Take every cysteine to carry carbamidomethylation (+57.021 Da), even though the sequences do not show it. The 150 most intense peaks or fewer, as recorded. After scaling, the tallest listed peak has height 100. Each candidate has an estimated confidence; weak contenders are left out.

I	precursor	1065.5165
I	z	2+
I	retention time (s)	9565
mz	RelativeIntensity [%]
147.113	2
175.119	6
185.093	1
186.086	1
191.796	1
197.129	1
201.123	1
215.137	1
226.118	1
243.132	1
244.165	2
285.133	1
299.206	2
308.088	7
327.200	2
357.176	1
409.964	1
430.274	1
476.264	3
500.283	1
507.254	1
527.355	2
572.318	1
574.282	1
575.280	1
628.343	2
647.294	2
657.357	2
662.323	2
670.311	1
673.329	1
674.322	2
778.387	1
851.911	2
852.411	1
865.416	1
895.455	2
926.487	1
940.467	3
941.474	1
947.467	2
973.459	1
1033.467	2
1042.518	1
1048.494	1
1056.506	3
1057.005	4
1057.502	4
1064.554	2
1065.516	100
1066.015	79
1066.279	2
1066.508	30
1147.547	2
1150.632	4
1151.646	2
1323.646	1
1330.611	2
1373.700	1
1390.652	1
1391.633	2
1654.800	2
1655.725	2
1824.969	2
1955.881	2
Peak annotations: y1 +R = 175.119, y4 +MAV = 476.264, y6 +GE = 662.323, y8 +ER = 947.467, y10 +AE = 1147.547, y10++ = 574.282, y12++ +AE = 674.322, y15++ +NQI = 851.911, b2 +AN = 186.086, b6 = 670.311, b18 = 1955.881, y12-NH3 = 1330.611, prec-H2O++ = 1056.506, prec-NH3++ = 1057.005, prec++ = 1065.516, int NLE = 357.176, y15++ 13C = 852.411, prec-NH3++ 13C = 1057.502, prec++ 13C = 1066.015, prec++ 13C2 = 1066.508
Suggested sequence: ANLENQIAEAEERGEMAVR
Conf.: almost certain
PTMs: none
Chemical formula: C86H144N28O33S
Calculated monoisotopic mass: 2129.0171 Da
Precursor mass error: +0.6 ppm
Cleavages seen: 9 of 18
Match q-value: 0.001
From protein: Keratin, type II cytoskeletal 8 (krt8, Q6NWF6)
Organism: Danio rerio
Precursor neutral mass: 2129.018 Da
Order not shown by the fragments: A1-N2, L3-E4, N5-Q6, A8-E9, A10-E11, E12-R13, G14-E15, M16-V18

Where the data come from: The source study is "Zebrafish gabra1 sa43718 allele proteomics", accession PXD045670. Sample source (organism): Danio rerio. Peptides were produced with trypsin as the protease. Run on Q Exactive.